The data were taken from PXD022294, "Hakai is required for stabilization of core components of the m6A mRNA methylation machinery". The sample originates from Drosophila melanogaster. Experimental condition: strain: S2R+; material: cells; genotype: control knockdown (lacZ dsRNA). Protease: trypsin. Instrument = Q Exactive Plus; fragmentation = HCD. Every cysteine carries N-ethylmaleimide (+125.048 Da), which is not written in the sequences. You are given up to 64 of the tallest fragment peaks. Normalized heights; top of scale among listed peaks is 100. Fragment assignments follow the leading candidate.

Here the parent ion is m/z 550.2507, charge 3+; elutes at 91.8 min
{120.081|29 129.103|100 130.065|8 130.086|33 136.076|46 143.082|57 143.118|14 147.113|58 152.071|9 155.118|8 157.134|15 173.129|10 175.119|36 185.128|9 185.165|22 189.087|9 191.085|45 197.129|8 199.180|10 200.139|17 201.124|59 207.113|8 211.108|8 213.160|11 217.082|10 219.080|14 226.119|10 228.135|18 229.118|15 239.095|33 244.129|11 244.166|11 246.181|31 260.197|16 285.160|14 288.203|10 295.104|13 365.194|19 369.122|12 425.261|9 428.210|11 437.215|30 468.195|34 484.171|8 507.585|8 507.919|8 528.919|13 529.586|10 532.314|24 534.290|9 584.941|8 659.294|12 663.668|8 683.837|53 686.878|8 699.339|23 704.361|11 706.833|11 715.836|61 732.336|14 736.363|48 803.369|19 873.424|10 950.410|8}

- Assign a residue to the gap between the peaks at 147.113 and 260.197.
  The two peaks differ by 113.084; this matches leucine or isoleucine (L/I), residue mass 113.084.

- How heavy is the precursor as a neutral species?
  (m/z − 1.00728) × 3 = 1647.730 Da.

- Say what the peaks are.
  m/z 147.113: y1 +K
m/z 260.197: y2 +L
m/z 699.339: y5 +M[+15.9949]EY
m/z 659.294: y10²⁺
m/z 715.836: y11²⁺ +L
m/z 219.080: b2 +SM
m/z 732.336: b6
m/z 803.369: b7 +A
m/z 950.410: b8 +M[+15.9949]
m/z 129.103: y1-H2O
m/z 130.086: y1-NH3
m/z 534.290: y4-H2O
m/z 683.837: y11-CH4SO²⁺
m/z 706.833: y11-H2O²⁺
m/z 191.085: a2
m/z 528.919: prec-CH4SO³⁺
m/z 136.076: imm(Y)

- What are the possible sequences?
  SMLREDAM[+15.9949]M[+15.9949]EYLK (secure)

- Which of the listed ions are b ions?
  b2, b6, b7 and b8.